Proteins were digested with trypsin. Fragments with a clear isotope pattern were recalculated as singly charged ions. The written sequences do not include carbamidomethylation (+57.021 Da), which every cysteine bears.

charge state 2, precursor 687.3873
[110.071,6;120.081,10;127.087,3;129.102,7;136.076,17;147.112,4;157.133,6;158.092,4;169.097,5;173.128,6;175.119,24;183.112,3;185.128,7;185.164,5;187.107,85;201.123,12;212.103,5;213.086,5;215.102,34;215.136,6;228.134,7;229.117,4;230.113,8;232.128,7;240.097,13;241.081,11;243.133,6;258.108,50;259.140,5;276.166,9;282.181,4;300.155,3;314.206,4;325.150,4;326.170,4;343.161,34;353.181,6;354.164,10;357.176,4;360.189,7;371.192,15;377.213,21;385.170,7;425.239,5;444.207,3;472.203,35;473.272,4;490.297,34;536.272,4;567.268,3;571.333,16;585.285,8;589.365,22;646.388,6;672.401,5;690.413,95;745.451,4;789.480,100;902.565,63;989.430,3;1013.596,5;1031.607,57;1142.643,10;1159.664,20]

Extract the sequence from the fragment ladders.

Precursor m/z 687.3873 at 2+ works out to 1372.760 Da neutral mass.

The y-ion series, read from the C-terminus, with a start of 19.018 (water plus a proton):
y1 175.119: +156.101 = R
y2 276.166: +101.047 = T
y3 377.213: +101.047 = T
y4 490.297: +113.084 = L/I
y5 589.365: +99.068 = V
y6 690.413: +101.048 = T
y7 789.480: +99.067 = V
y8 902.565: +113.085 = L/I
y9 1031.607: +129.042 = E
y10 1159.664: +128.057 = Q
Final y -> MH+: 214.10 = tentatively D + V, order unknown

Reading from the N-terminal end, the b series starts at a proton (1.007):
b2 215.102: +214.095 = tentatively D + V, order unknown
b3 343.161: +128.059 = Q
b4 472.203: +129.042 = E
b5 585.285: +113.082 = L/I

Reading, N- to C-terminus: <214.095>QELVTVLTTR (unresolved stretches are given as masses). Leu and Ile weigh the same, so both are written L.

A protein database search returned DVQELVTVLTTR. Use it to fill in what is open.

Gap 214.095 -> DV (214.095)
The peptide's calculated mass is 1372.756 Da.

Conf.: 99%
Matched peaks: 158.09 y1-17, 173.13 internal-VT-28, 175.12 y1, 183.11 internal-VT-18, 187.11 a2, 201.12 internal-VT, 215.10 b2, 228.13 internal-VQ, 230.11 internal-QE-28, 240.10 internal-QE-18, 243.13 internal-EL, 258.11 internal-QE, 259.14 y2-17, 276.17 y2, 314.21 internal-LVT, 325.15 b3-18, 343.16 b3, 353.18 internal-QEL-18, 357.18 internal-VQE, 360.19 y3-17, 371.19 internal-QEL, 377.21 y3, 444.21 a4, 472.20 b4, 473.27 y4-17, 490.30 y4, 571.33 y10-18^2, 585.29 b5, 589.37 y5, 672.40 y6-18, 690.41 y6, 789.48 y7, 902.57 y8, 1013.60 y9-18, 1031.61 y9, 1142.64 y10-17, 1159.66 y10